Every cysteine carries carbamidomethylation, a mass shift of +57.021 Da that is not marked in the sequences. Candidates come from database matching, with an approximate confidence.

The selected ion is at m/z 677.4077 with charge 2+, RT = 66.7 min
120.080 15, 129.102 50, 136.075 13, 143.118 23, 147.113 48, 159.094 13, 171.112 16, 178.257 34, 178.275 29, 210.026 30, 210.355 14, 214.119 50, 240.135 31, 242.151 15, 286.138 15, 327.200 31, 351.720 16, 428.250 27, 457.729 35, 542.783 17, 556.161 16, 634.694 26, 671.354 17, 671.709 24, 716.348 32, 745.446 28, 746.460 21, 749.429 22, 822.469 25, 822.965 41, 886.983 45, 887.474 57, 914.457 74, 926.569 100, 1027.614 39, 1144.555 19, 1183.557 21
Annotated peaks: none
Peptide: unidentified

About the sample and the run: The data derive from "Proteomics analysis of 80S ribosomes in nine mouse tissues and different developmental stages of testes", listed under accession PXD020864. Sample organism: Mus musculus. The sample: material: brain; time: adult; extract: 80S ribosome (monosome) proteins. Cleavage enzyme: trypsin. How were the spectra acquired? On Orbitrap Fusion Lumos, using HCD.